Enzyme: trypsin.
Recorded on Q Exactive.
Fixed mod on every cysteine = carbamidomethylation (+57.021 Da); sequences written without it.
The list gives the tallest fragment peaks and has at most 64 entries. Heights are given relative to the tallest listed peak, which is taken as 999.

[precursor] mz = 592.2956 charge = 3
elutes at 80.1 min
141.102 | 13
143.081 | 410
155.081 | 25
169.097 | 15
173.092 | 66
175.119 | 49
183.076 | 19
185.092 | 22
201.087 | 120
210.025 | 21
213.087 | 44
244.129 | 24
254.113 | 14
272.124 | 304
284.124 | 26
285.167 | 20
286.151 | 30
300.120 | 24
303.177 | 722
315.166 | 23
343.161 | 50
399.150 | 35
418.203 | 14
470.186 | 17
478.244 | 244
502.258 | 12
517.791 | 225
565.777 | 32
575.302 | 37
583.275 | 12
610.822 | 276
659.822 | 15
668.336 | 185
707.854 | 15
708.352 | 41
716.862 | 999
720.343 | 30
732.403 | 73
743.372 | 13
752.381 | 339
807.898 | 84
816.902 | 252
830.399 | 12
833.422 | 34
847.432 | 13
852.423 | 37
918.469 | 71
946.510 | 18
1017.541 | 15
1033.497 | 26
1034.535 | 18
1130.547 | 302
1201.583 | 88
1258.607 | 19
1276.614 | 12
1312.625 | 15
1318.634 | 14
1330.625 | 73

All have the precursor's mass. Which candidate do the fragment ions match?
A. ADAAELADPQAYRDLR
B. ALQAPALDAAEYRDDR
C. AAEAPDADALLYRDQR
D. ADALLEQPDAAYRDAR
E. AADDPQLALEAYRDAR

C, which is AAEAPDADALLYRDQR.

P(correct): 0.99
Identified fragments:
- 141.102: internal AP-CO
- 143.081: b2
- 169.097: internal AP
- 173.092: internal AE-CO
- 175.119: y1
- 183.076: internal AE-H2O
- 185.092: internal PD-CO
- 201.087: internal AE
- 213.087: internal PD
- 244.129: a3
- 254.113: b3-H2O
- 272.124: b3
- 284.124: internal APD
- 285.167: y2-H2O
- 286.151: y2-NH3
- 303.177: y2
- 315.166: a4
- 343.161: b4
- 399.150: internal PDAD
- 418.203: y3
- 470.186: internal PDADA
- 517.791: y8(2+)
- 575.302: y9(2+)
- 583.275: internal PDADAL
- 610.822: y10(2+)
- 659.822: y11-NH3(2+)
- 668.336: y11(2+)
- 707.854: y12-H2O(2+)
- 708.352: y12-NH3(2+)
- 716.862: y12(2+)
- 720.343: y5-NH3
- 743.372: y13-H2O(2+)
- 752.381: y13(2+)
- 807.898: y14-H2O(2+)
- 816.902: y14(2+)
- 833.422: y6-NH3
- 852.423: y15(2+)
- 946.510: y7-NH3
- 1017.541: y8-NH3
- 1201.583: b12
- 1318.634: y11-NH3